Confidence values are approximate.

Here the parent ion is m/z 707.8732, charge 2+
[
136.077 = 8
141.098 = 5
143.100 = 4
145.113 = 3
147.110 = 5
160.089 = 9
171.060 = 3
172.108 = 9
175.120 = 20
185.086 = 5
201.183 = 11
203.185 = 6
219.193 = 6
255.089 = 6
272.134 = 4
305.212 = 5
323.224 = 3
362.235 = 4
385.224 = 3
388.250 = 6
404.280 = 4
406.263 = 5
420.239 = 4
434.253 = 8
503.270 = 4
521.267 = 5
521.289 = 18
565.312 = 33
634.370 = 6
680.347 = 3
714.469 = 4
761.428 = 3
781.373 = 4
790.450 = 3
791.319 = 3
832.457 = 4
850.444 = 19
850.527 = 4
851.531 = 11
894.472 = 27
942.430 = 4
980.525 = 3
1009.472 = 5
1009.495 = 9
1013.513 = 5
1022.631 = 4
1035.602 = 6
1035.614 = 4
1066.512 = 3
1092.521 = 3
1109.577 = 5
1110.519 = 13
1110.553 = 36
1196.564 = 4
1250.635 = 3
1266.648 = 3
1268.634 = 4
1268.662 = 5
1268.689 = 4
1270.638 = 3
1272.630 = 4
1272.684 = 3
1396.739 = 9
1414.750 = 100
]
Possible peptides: {"(+304.21)-TDLTDYLNR": "near certain, 99%"}
Modifications: an iTRAQ 8-plex tag on the N-terminus; Calculated mass: 1413.7407 Da; Error: -6.2 ppm; Backbone bonds with an ion: 7 of 8; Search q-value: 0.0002; Protein: Cytochrome b-c1 complex subunit 1, mitochondrial (Uqcrc1, Q9CZ13); Protein positions: 214-222; Taxon: Mus musculus; Residues whose order the peaks leave open: L7-N8
Identified fragments: 136.077 [immonium Y] | 175.120 [y1] | 272.134 [y2-NH3] | 305.212 [tag ion] | 385.224 [y3-NH3] | 406.263 [b1] | 503.270 [b2-H2O] | 521.289 [b2] | 565.312 [y4] | 634.370 [b3] | 680.347 [y5] | 781.373 [y6] | 850.444 [b5] | 894.472 [y7] | 1009.495 [y8] | 1013.513 [b6] | 1414.750 [parent]

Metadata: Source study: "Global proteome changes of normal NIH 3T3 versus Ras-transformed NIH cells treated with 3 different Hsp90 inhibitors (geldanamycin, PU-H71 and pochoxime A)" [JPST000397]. In terms of species, the sample is from Mus musculus. Conditions of this sample: material: cultured fibroblast cells; time: 24 h treatment; medium: DMEM with 10% fetal bovine serum; mixed in run: normal NIH-3T3 and Ras-transformed NIH-3T3 cells treated with vehicle (DMSO), geldanamycin, PU-H71 or pochoxime A. Digested with trypsin. Source instrument: TripleTOF 5600.